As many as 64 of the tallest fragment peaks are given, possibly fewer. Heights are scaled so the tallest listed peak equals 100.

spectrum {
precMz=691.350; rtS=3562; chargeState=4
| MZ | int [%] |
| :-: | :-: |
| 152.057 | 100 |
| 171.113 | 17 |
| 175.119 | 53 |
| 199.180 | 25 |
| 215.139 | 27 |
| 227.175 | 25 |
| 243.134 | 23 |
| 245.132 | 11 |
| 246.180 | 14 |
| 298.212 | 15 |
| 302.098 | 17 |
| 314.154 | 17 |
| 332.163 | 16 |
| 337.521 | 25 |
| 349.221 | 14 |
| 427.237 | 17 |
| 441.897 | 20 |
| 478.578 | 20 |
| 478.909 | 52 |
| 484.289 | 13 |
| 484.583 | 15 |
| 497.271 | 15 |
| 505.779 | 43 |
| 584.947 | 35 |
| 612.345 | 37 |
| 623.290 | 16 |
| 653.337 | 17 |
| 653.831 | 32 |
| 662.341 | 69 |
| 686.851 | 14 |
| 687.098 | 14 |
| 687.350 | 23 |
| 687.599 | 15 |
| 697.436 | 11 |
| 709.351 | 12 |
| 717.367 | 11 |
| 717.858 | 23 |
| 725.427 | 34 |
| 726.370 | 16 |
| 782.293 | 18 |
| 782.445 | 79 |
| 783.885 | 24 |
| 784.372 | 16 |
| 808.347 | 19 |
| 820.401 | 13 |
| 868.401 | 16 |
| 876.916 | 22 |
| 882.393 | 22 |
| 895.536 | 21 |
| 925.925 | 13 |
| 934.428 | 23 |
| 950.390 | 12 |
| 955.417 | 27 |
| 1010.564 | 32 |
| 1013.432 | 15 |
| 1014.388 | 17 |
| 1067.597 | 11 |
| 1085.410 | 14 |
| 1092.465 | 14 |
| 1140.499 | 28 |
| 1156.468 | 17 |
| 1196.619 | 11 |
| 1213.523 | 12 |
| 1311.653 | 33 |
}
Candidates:
1) VLRDQLGLDGEDQPTDERPARPER 0.99
Calculated mass: 2761.3743 Da; Intensity explained: 57%; Bond coverage: 11 of 23; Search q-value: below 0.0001; Neutral mass: 2761.371 Da; Order not fixed by the main ion series: V1-D4, G10-E11, P14-D16, E17-E23
Ion assignments: y1 175.119, y8^3+ 337.521, y11^2+ 662.341, y11^3+ 441.897, y12^2+ 726.370, y12^3+ 484.583, y13^2+ 783.885, y15^3+ 584.947, y16^2+ 934.428, y16^3+ 623.290, b4 484.289, b5 612.345, b6 725.427, b7 782.445, b8 895.536, b9 1010.564, b9^2+ 505.779, b11 1196.619, b12 1311.653, b16^2+ 876.916, y11-H2O^2+ 653.337, y11-NH3^2+ 653.831, y12-H2O^2+ 717.367, y12-NH3^2+ 717.858, y16-NH3^2+ 925.925, b9-NH3^2+ 497.271, b16-NH3^2+ 868.401, a6 697.436, precursor-H2O^4+ 686.851, precursor-NH3^4+ 687.098, int. LG 171.113, int. DGE 302.098, precursor-NH3^4+ M+1 687.350, precursor-NH3^4+ M+2 687.599

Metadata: Species in the dataset: Alteromonas macleodii and Ruegeria pomeroyi DSS-3. Sample details: strain: DSS-3; material: cells; medium: glucose + acetate. The digesting enzyme was trypsin. The instrument used was Orbitrap Fusion.